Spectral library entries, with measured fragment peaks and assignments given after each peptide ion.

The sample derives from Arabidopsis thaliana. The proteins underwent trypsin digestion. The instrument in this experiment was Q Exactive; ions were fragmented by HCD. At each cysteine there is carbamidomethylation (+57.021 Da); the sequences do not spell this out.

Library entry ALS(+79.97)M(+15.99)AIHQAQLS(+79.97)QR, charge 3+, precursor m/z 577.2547
    (157.134 0.86) a2
    (175.119 0.10) y1
    (185.128 0.25) b2
    (217.064 0.05)
    (226.246 0.27)
    (254.149 0.04) b3-H3PO4
    (303.177 0.11) y2
    (352.126 0.04) b3
    (372.197 0.04) y3-H3PO4
    (397.717 0.07)
    (398.212 0.05)
    (401.185 0.06) b4-H3PO4
    (423.554 0.04)
    (425.714 0.11) b8-H3PO4²⁺
    (429.229 0.06)
    (450.562 0.10)
    (461.234 0.07) b9-H3PO4²⁺
    (470.173 0.04) y3
    (472.221 0.05) b5-H3PO4
    (474.703 0.04) b8²⁺
    (475.251 0.24) y8-H3PO4²⁺
    (482.581 0.04)
    (483.222 0.07)
    (485.285 0.19) y4-H3PO4
    (488.257 0.22)
    (490.603 0.09)
    (490.937 0.10)
    (506.262 0.15)
    (511.936 0.97)
    (520.917 0.16)
    (523.264 0.09)
    (524.238 0.06) y8²⁺
    (525.262 0.06) b10-H3PO4²⁺
    (531.794 0.09) y9-H3PO4²⁺
    (538.919 0.08)
    (544.596 1.00) prec-H3PO4³⁺
    (553.576 0.07) y13³⁺
    (558.797 0.05)
    (567.313 0.13) y10-H3PO4²⁺
    (568.240 0.07)
    (580.781 0.06) y9²⁺
    (583.257 0.04) y4
    (585.309 0.07) b6-H3PO4
    (613.341 0.17) y5-H3PO4
    (616.300 0.05) y10²⁺
    (616.803 0.05) y10²⁺ 13C
    (640.830 0.12) y11-H3PO4²⁺
    (643.341 0.19)
    (657.335 0.04)
    (666.828 0.08)
    (675.341 0.49)
    (684.381 0.19) y6-H3PO4
    (689.339 0.13)
    (692.330 0.12)
    (694.294 0.04) y5-NH3
    (699.884 0.04)
    (722.365 0.07) b7-H3PO4
    (724.328 0.62) y12-H3PO4²⁺
    (731.882 0.11)
    (741.315 0.04) y12-CH4SO²⁺
    (773.318 0.16) y12²⁺
    (782.357 0.07) y6
    (812.436 0.12) y7-H3PO4
    (949.497 0.12) y8-H3PO4
Conf.: 0.99

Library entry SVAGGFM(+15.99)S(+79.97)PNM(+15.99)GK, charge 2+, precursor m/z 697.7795
    (147.113 0.09) y1
    (152.057 0.11)
    (159.113 1.00) a2
    (175.119 0.06)
    (187.108 0.73) b2
    (204.134 0.21) y2
    (226.241 0.21)
    (226.257 0.12)
    (230.113 0.23)
    (254.161 0.07)
    (258.145 0.21) b3
    (305.161 0.07)
    (312.049 0.07)
    (330.059 0.06)
    (351.169 0.08) y3
    (354.178 0.06) b5-H2O
    (458.272 0.10)
    (491.708 0.07) y9-H3PO4²⁺
    (512.187 0.07) y8²⁺
    (520.220 0.15) y10-H3PO4²⁺
    (523.740 0.07)
    (537.211 0.06) y10-CH4SO²⁺
    (540.695 0.08) y9²⁺
    (547.228 0.06)
    (555.739 0.42) y11-H3PO4²⁺
    (562.265 0.26) y5
    (569.209 0.27) y10²⁺
    (572.727 0.14) y11-CH4SO²⁺
    (599.305 0.08)
    (599.637 0.08)
    (604.727 0.89) y11²⁺
    (631.285 0.08) y6-H3PO4
    (631.964 0.07)
    (632.295 0.13)
    (639.324 0.14)
    (647.831 0.22)
    (648.333 0.83)
    (648.785 0.14) prec-H3PO4²⁺
    (649.296 0.13)
    (657.338 0.08)
    (664.622 0.13)
    (664.956 0.13)
    (665.290 0.09)
    (665.778 0.07) prec-CH4SO²⁺
    (688.316 0.13)
    (688.828 0.08)
    (729.264 0.15) y6
    (778.317 0.13) y7-H3PO4
    (837.390 0.06)
    (838.395 0.07)
    (876.293 0.17) y7
    (975.438 0.07)
    (1016.388 0.06) y9-CH4SO
    (1023.367 0.10) y8
    (1039.432 0.10) y10-H3PO4
    (1046.476 0.09)
    (1064.429 0.07)
    (1073.412 0.07) y10-CH4SO
    (1080.383 0.17) y9
    (1110.469 0.13) y11-H3PO4
    (1137.410 0.32) y10
    (1144.449 0.12) y11-CH4SO
    (1163.505 0.08)
    (1208.447 0.36) y11
Conf.: 0.99